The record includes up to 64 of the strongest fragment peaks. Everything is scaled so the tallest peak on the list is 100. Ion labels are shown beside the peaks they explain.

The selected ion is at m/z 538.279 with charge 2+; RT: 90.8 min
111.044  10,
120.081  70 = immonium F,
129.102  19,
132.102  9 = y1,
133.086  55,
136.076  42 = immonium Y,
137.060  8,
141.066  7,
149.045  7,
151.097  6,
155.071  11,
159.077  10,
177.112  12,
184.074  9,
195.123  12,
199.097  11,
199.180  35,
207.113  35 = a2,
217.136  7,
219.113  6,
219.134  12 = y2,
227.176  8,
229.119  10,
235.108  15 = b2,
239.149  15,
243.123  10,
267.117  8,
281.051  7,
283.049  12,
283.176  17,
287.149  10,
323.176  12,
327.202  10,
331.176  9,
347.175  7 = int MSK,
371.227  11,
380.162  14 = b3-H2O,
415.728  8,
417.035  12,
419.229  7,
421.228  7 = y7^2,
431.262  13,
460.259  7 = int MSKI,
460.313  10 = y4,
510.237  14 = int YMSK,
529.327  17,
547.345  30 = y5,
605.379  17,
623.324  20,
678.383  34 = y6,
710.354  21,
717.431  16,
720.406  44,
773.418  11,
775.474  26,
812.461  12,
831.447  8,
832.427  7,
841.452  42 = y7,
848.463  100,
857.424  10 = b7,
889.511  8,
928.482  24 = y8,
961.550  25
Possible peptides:
  FSYMSKISL [near certain]
PTMs: none
Elemental formula: C50H78N10O14S
Monoisotopic mass: 1074.5420 Da
Explained intensity: 34%
Cleavages seen: 7 of 8
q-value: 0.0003
Source protein: Tudor domain-containing protein 3 (TDRD3, Q9H7E2)
Protein positions: 18-26
Taxon: Homo sapiens
Precursor neutral mass: 1074.543 Da

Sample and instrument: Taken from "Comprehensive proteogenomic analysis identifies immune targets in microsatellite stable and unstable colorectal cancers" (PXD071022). The analysed material came from Homo sapiens. The experiment did not involve protease digestion of the sample. Acquisition instrument: Orbitrap Ascend.